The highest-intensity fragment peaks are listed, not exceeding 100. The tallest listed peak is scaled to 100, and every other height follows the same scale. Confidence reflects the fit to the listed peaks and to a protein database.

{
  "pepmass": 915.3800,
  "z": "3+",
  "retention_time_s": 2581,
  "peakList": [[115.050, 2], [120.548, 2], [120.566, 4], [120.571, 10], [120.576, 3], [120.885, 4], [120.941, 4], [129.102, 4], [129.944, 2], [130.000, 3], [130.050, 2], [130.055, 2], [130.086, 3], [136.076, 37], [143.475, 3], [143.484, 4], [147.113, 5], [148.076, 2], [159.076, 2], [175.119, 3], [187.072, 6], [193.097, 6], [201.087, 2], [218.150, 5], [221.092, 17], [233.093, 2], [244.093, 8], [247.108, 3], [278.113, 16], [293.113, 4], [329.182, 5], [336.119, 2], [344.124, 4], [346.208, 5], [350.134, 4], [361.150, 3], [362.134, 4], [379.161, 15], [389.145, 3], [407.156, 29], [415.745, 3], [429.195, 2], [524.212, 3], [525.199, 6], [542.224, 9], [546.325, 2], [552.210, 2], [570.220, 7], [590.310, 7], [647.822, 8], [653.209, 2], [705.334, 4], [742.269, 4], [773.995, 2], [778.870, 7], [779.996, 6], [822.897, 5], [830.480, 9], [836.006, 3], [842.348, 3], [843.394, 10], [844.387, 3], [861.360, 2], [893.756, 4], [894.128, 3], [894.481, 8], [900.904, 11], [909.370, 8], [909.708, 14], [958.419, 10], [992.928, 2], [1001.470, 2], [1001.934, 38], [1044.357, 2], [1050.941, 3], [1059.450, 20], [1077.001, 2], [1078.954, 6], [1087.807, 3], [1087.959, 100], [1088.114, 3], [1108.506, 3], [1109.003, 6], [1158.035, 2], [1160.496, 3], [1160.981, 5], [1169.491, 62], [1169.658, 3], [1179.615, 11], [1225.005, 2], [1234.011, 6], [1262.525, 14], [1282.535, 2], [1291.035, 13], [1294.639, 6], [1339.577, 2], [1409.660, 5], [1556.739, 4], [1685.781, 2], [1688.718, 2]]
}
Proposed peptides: {"YGGEYGDSDDEFDDSFDRQSIQAK": "99%"}
Modified residues: none
Elemental formula: C116H162N30O48
Bonds covered: 19 of 23
Source protein: Condensin complex subunit dpy-26 (dpy-26, G5EGE9)
Location: 978-1001
Observed mass: 2743.118 Da
Fragment annotation: y1 = 147.113 | y2 = 218.150 | y3 = 346.208 | y5 = 546.325 | y7 = 830.480 | y7(2+) = 415.745 | y10 = 1179.615 | y10(2+) = 590.310 | y11 = 1294.639 | y11(2+) = 647.822 | y12 = 1409.660 | y12(2+) = 705.334 | y13 = 1556.739 | y13(2+) = 778.870 | y14 = 1685.781 | y14(2+) = 843.394 | y15(2+) = 900.904 | y16(2+) = 958.419 | y17(2+) = 1001.934 | y18(2+) = 1059.450 | y19(2+) = 1087.959 | y20(2+) = 1169.491 | y21(2+) = 1234.011 | y22(2+) = 1262.525 | y23(2+) = 1291.035 | b2 = 221.092 | b3 = 278.113 | b4 = 407.156 | b5 = 570.220 | b7 = 742.269 | y1-18 = 129.102 | y1-17 = 130.086 | y3-17 = 329.182 | y17-18(2+) = 992.928 | y18-17(2+) = 1050.941 | y19-18(2+) = 1078.954 | y20-17(2+) = 1160.981 | y21-18(2+) = 1225.005 | b4-18 = 389.145 | b5-18 = 552.210 | a2 = 193.097 | a4 = 379.161 | a5 = 542.224 | precursor-18(3+) = 909.370 | precursor-17(3+) = 909.708 | internal-GG = 115.050 | internal-GE-28 = 159.076 | internal-GE = 187.072 | internal-GGE = 244.093 | internal-EY = 293.113 | internal-YGD = 336.119 | internal-GEY = 350.134 | imm(Y) = 136.076

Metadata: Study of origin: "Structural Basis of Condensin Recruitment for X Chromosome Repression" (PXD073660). The biological source of the sample is Caenorhabditis elegans. Recorded for this sample: treatment: BS3 cross-linking; dose: 0.5 mM BS3; extract: in-gel trypsin digest of cross-linked bands. The peptides result from digestion with trypsin. Spectra were acquired on Orbitrap Ascend.